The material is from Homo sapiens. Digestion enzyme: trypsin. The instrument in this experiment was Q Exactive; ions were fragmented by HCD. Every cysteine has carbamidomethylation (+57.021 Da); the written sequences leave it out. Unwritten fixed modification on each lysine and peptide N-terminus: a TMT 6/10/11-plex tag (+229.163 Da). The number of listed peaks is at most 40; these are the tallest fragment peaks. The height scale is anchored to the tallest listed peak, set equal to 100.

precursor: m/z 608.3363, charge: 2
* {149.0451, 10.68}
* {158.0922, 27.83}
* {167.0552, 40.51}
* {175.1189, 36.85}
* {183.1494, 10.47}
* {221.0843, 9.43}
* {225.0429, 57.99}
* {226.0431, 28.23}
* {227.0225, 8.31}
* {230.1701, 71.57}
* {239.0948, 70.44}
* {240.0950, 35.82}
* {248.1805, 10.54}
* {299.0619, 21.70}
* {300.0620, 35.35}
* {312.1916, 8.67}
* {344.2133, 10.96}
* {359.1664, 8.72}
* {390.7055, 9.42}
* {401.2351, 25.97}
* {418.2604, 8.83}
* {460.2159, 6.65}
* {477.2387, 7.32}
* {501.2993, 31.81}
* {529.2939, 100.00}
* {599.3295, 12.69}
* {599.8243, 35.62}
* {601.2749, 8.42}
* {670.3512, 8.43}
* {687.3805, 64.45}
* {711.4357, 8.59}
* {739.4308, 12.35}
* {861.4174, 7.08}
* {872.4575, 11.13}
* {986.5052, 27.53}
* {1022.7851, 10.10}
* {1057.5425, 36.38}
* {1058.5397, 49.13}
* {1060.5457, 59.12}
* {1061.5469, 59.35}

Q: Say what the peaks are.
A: 175.1189 -> y1 +R, 477.2387 -> y5, 687.3805 -> y7 +PI, 872.4575 -> y9 +GQ, 344.2133 -> b1 +N, 401.2351 -> b2 +G, 529.2939 -> b3 +Q, 739.4308 -> b5 +PI, 158.0922 -> y1-NH3, 359.1664 -> y4-NH3, 460.2159 -> y5-NH3, 670.3512 -> y7-NH3, 501.2993 -> a3, 711.4357 -> a5, 599.3295 -> precursor-H2O^2, 599.8243 -> precursor-NH3^2, 312.1916 -> internal PIT, 230.1701 -> intact tag

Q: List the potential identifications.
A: NGQPITSGGR [firm, 98%]

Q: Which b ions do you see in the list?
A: b1, b2, b3 and b5.

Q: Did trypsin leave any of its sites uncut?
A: Zero.

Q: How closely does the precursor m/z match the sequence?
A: m/z (calc) = 608.3358; error = +0.8 ppm.